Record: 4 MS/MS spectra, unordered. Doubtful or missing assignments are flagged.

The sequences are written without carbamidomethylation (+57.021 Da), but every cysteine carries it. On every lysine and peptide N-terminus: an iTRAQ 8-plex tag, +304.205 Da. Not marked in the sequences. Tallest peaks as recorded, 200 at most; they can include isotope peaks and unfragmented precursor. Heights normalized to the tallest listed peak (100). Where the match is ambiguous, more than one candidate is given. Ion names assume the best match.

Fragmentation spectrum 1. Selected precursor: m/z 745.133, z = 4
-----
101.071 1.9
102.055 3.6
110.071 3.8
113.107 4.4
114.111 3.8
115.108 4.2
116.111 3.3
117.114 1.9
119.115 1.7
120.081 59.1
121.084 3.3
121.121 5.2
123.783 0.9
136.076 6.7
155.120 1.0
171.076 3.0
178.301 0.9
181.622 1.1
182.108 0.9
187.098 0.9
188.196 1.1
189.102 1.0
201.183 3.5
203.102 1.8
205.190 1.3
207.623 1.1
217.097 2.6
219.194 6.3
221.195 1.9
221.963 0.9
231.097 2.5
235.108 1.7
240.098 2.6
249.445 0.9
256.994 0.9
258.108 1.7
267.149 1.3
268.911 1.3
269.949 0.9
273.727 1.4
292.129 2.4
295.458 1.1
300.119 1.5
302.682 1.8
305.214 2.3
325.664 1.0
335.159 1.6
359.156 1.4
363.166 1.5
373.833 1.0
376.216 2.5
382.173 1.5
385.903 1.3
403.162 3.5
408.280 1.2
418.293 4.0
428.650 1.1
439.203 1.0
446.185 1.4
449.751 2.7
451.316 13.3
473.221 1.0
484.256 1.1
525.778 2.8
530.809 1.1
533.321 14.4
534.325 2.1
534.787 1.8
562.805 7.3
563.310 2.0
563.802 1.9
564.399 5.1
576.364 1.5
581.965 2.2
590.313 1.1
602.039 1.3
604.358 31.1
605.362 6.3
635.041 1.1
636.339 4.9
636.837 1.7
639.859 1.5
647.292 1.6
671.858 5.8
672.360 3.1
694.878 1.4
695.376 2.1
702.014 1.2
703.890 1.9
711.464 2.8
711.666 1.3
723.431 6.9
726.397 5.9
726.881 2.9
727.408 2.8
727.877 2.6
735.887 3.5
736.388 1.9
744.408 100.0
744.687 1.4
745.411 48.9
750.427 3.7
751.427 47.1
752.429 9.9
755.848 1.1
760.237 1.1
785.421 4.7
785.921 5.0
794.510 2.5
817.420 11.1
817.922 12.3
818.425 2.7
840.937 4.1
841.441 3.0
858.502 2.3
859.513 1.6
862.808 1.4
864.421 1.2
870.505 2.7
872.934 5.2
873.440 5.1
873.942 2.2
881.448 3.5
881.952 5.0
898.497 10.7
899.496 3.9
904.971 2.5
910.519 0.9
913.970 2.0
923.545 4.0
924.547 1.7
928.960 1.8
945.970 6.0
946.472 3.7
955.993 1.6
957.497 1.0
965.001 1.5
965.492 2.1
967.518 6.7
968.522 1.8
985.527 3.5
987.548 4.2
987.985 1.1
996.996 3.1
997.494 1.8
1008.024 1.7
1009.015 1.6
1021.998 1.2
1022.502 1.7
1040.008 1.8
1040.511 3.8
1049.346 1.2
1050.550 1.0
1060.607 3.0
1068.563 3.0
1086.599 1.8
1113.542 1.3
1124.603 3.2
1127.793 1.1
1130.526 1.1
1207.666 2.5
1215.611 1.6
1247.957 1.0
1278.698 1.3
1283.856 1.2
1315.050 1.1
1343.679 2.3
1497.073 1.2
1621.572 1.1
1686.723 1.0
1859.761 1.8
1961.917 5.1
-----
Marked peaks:
751.427	b4
604.358	b3
533.321	b2
451.316	y1
817.922	y10(2+) isotope
817.420	y10(2+)
898.497	b5
752.429	b4 isotope
562.805	y6(2+)
723.431	a4
136.076	imm Y
967.518	b6-H2O
605.362	b3 isotope
945.970	y12(2+)
671.858	y8(2+)
872.934	y11-NH3(2+)
121.121	reporter ion
564.399	y2
873.440	y11-NH3(2+) isotope
785.921	y10-CH4SO(2+) isotope
881.952	y11(2+) isotope
636.339	y7(2+)
785.421	y10-CH4SO(2+)
113.107	reporter ion
987.548	y5
115.108	reporter ion
418.293	b1
923.545	y5-CH4SO
899.496	b5 isotope
1040.511	y14(2+) isotope
110.071	imm H
114.111	reporter ion
946.472	y12(2+) isotope
102.055	imm E
985.527	b6
735.887	y9(2+)
881.448	y11(2+)
116.111	reporter ion
1124.603	y6
672.360	y8(2+) isotope
1060.607	y6-CH4SO
1068.563	b7-H2O
726.881	y9-H2O(2+)
711.464	y3
870.505	a5
818.425	y10(2+) 2nd isotope
240.098	internal EQ-H2O
217.097	internal FS-H2O
794.510	y4-CH4SO
231.097	internal TE
1207.666	y7-CH4SO
292.129	internal QY
1343.679	b9
305.214	tag ion
858.502	y4
873.942	y11-NH3(2+) 2nd isotope
534.325	b2 isotope
563.310	y6(2+) isotope
913.970	y12-CH4SO(2+)
117.114	reporter ion
703.890	y9-CH4SO(2+)
101.071	imm Q
736.388	y9(2+) isotope
563.802	y6(2+) 2nd isotope
203.102	internal TE-CO
1040.008	y14(2+)
968.522	b6-H2O isotope
258.108	internal EQ
636.837	y7(2+) isotope
235.108	internal FS
924.547	y5-CH4SO isotope
119.115	reporter ion
1215.611	b8
859.513	y4 isotope
382.173	internal FFS
639.859	y8-CH4SO(2+)
363.166	internal YQA
576.364	a3
446.185	internal STEQ
359.156	internal TEQ
1278.698	y8-CH4SO
1113.542	y15(2+)
530.809	y6-CH4SO(2+)
987.985	y13-NH3(2+)
Hits:
* LDAFFSTEQYQAFHEM[+15.9949]FLK as its M+1 isotope: 0.99
Mods: oxidation on M16
Theoretical neutral mass: 2975.4989 Da
Matched intensity: 52%
Cleavages seen: 18 of 18
Order taken from the database: none

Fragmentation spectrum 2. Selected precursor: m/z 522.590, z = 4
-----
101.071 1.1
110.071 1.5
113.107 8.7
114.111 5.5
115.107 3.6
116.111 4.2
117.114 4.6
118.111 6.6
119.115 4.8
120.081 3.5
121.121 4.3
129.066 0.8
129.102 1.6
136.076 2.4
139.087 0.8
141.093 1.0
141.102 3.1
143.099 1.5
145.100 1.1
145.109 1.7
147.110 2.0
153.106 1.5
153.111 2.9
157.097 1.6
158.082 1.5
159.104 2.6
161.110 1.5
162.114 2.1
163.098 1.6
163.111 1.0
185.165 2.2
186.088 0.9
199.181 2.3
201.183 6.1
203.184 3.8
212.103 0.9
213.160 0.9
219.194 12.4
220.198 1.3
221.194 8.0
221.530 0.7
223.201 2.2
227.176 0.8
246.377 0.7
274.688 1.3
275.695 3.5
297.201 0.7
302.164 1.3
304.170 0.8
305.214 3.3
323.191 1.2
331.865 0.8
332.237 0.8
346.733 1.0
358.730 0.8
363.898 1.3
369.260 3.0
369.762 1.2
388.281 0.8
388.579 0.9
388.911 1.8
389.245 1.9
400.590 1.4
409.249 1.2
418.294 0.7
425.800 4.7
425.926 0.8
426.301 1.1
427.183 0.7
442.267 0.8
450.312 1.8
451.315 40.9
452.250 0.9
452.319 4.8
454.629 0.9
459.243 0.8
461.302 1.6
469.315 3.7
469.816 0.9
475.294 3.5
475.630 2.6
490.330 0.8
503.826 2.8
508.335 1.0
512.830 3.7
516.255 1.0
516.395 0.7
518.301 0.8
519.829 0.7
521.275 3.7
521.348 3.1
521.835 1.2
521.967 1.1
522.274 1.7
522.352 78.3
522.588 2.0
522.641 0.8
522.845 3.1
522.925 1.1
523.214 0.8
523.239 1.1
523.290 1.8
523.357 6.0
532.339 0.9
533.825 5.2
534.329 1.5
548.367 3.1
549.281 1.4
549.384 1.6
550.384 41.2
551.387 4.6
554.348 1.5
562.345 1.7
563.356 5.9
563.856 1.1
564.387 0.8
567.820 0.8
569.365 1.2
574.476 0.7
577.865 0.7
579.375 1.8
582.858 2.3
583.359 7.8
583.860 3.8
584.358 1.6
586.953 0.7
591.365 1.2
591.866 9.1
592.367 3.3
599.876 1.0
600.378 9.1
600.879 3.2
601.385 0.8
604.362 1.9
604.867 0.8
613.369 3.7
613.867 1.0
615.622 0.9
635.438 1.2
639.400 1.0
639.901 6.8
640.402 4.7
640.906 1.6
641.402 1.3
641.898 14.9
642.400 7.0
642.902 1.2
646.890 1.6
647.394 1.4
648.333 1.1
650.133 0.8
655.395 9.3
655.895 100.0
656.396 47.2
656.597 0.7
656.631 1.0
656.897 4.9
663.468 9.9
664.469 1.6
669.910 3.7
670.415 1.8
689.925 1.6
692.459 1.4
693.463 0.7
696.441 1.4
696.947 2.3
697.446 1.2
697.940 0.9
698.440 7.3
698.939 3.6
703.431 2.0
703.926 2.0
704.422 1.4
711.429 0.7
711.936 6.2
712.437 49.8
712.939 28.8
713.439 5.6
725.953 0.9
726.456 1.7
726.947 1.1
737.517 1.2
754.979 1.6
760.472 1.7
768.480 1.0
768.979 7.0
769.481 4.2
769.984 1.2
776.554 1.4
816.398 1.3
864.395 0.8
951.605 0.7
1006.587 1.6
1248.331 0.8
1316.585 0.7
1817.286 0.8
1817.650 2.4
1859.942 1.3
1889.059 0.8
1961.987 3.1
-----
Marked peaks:
655.895	b7(2+)
712.437	b8(2+)
656.396	b7(2+) isotope
550.384	y2
451.315	y1
712.939	b8(2+) isotope
663.468	y3
591.866	b6(2+)
113.107	reporter ion
583.359	b6-H2O(2+) isotope
768.979	b9(2+)
118.111	reporter ion
563.356	b5(2+)
713.439	b8(2+) 2nd isotope
114.111	reporter ion
656.897	b7(2+) 2nd isotope
119.115	reporter ion
452.319	y1 isotope
425.800	b2(2+)
551.387	y2 isotope
117.114	reporter ion
121.121	reporter ion
116.111	reporter ion
769.481	b9(2+) isotope
583.860	b6-H2O(2+) 2nd isotope
512.830	b4(2+)
469.315	b3(2+)
115.107	reporter ion
275.695	y2(2+)
305.214	tag ion
592.367	b6(2+) isotope
369.260	b1(2+)
503.826	b4-H2O(2+)
199.181	internal LL-CO
582.858	b6-H2O(2+)
185.165	internal LV-CO
703.926	b8-NH3(2+)
703.431	b8-H2O(2+)
760.472	b9-NH3(2+)
646.890	b7-H2O(2+)
664.469	y3 isotope
584.358	b6-H2O(2+) 3rd isotope
554.348	b5-H2O(2+)
704.422	b8-NH3(2+) isotope
647.394	b7-H2O(2+) isotope
776.554	y4
369.762	b1(2+) isotope
769.984	b9(2+) 2nd isotope
426.301	b2(2+) isotope
101.071	imm Q
563.856	b5(2+) isotope
213.160	internal LV
186.088	internal GQ
469.816	b3(2+) isotope
332.237	y3(2+)
227.176	internal LL
Hits:
* KLSSTGQLLVK as its M+1 isotope: 0.99
Mods: only the fixed ones
Theoretical neutral mass: 2085.3290 Da
Matched intensity: 56%
Cleavages seen: 10 of 10
Order taken from the database: none

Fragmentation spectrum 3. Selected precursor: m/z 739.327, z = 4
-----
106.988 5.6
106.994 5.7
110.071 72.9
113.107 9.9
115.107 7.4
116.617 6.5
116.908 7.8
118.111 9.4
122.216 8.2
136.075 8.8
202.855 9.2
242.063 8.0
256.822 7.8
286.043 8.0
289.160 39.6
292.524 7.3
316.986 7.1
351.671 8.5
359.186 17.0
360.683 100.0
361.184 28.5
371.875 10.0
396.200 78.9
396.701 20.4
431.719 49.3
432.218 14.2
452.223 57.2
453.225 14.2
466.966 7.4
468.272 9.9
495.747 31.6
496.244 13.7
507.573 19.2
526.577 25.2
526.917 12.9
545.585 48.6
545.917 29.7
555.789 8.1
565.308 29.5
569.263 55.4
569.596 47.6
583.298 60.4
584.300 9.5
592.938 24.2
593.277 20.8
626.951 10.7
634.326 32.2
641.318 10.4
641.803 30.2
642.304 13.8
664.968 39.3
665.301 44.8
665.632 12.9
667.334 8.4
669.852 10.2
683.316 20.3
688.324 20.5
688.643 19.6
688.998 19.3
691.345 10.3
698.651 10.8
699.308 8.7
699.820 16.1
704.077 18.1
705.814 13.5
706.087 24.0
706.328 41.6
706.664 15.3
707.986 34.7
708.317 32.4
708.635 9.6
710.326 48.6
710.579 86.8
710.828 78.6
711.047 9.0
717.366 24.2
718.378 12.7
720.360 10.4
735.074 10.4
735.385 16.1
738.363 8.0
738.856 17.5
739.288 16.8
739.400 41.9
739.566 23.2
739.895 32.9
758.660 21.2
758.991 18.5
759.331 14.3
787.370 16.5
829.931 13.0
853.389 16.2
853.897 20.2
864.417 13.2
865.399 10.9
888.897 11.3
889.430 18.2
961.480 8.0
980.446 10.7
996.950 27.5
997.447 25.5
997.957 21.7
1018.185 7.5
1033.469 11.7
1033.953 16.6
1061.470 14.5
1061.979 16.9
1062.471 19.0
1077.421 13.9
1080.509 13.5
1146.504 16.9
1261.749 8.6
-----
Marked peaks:
360.683	b3(2+)
396.200	b4(2+)
110.071	imm H
583.298	b2
452.223	y4
569.263	b13(3+)
431.719	b5(2+)
545.585	b12(3+)
569.596	b13(3+) isotope
665.301	b16(3+) isotope
289.160	y3
664.968	b16(3+)
707.986	b17(3+)
708.317	b17(3+) isotope
634.326	y6-H3PO4
495.747	b6(2+)
641.803	b8(2+)
545.917	b12(3+) isotope
565.308	y5
361.184	b3(2+) isotope
996.950	b16(2+)
997.447	b16(2+) isotope
526.577	b11(3+)
592.938	b14(3+)
997.957	b16(2+) 2nd isotope
593.277	b14(3+) isotope
396.701	b4(2+) isotope
683.316	b9-H2O(2+)
853.897	b13(2+) isotope
507.573	b10(3+)
1062.471	b17(2+) 2nd isotope
1061.979	b17(2+) isotope
1146.504	b19-H3PO4(2+)
853.389	b13(2+)
1061.470	b17(2+)
453.225	y4 isotope
432.218	b5(2+) isotope
1077.421	y9
642.304	b8(2+) isotope
496.244	b6(2+) isotope
864.417	y8-H3PO4
665.632	b16(3+) 2nd isotope
526.917	b11(3+) isotope
1033.469	y20-H3PO4(2+)
888.897	b14(2+)
720.360	b3
735.074	precursor-NH3(4+)
113.107	reporter ion
468.272	b1
584.300	b2 isotope
118.111	reporter ion
136.075	imm Y
115.107	reporter ion
Hits:
* YDHAAQYETHGGAATDETS[+79.9663]LYGGR: 0.95
* YDHAAQYETHGGAATDET[+79.9663]SLYGGR: 0.05
Same sequence; the site is what is uncertain.
Mods: phosphorylation on S19
Theoretical neutral mass: 2953.2823 Da
Matched intensity: 59%
Cleavages seen: 18 of 23
Order taken from the database: Y7-E8, T9-H10, T18-S19, G22-R24

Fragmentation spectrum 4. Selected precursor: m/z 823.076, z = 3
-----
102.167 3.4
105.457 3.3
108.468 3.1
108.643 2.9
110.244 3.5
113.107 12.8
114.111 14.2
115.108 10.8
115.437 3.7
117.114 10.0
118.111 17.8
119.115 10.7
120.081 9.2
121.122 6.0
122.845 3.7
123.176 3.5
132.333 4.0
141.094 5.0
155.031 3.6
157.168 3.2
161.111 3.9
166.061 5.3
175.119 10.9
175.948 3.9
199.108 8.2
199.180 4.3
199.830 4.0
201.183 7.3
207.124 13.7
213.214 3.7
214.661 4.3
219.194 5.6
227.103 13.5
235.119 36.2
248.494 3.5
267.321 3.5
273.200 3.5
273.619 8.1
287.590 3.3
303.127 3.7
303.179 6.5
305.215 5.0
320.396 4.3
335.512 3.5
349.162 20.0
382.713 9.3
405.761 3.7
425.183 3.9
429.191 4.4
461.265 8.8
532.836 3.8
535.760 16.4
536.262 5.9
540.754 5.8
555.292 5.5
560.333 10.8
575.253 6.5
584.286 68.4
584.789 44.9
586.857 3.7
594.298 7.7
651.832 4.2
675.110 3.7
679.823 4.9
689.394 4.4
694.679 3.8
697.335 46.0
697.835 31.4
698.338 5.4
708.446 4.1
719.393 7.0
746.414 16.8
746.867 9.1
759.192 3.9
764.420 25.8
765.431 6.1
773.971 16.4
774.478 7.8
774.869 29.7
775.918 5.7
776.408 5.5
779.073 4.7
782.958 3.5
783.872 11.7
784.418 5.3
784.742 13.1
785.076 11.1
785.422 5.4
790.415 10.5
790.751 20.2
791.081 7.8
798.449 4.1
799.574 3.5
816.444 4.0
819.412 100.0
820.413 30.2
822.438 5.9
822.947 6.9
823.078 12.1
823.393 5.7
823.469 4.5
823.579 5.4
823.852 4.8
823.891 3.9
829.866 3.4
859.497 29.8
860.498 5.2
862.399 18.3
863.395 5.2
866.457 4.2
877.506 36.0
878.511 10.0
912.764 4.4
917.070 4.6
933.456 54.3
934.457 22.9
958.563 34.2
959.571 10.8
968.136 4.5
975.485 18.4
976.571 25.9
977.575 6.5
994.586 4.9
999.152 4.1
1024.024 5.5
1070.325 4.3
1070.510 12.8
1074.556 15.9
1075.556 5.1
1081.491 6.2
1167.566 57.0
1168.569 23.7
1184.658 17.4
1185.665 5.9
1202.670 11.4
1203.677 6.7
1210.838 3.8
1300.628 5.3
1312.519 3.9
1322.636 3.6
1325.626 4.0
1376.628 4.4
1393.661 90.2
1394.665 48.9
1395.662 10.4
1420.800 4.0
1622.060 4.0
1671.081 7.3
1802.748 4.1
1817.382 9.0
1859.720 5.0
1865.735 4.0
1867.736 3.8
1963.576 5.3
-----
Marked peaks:
819.412	y6
1393.661	y11
584.286	y9(2+)
1167.566	y9
933.456	y7
1394.665	y11 isotope
697.335	y11(2+)
584.789	y9(2+) isotope
235.119	internal PH
877.506	b6-H3PO4
697.835	y11(2+) isotope
820.413	y6 isotope
976.571	b7-H3PO4
764.420	b5-H3PO4
1168.569	y9 isotope
934.457	y7 isotope
790.751	precursor-H3PO4(3+) isotope
349.162	internal PHN
975.485	b6
862.399	b5
118.111	reporter ion
535.760	y8(2+)
1074.556	b7
114.111	reporter ion
207.124	internal PH-CO
227.103	internal PE
113.107	reporter ion
1070.510	y8
823.078	precursor(3+)
1202.670	b9-H3PO4
175.119	y1
560.333	b3-H3PO4
115.108	reporter ion
119.115	reporter ion
790.415	precursor-H3PO4(3+)
1395.662	y11 2nd isotope
117.114	reporter ion
878.511	b6-H3PO4 isotope
746.867	y12(2+)
461.265	b2-H3PO4
199.108	internal PE-CO
791.081	precursor-H3PO4(3+) 2nd isotope
594.298	y4
1203.677	b9-H3PO4 isotope
977.575	b7-H3PO4 isotope
575.253	internal PEPHN
303.179	y2
765.431	b5-H3PO4 isotope
121.122	reporter ion
536.262	y8(2+) isotope
775.918	b12-H3PO4(2+)
776.408	b12-H3PO4(2+) isotope
698.338	y11(2+) 2nd isotope
863.395	b5 isotope
1075.556	b7 isotope
305.215	tag ion
1376.628	y11-NH3
Hits:
* S[+79.9663]SVFGLVPEPHNPQQYQR: 0.55
* SS[+79.9663]VFGLVPEPHNPQQYQR: 0.40
Same sequence; the site is what is uncertain.

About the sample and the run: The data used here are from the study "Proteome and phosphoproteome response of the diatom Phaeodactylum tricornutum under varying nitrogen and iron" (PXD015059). The sample was obtained from Phaeodactylum tricornutum. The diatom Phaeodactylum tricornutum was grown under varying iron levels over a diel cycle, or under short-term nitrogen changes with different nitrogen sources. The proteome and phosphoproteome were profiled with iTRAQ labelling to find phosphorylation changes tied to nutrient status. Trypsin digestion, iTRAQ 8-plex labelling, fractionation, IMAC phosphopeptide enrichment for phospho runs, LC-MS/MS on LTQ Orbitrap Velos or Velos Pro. Run on LTQ Orbitrap Velos.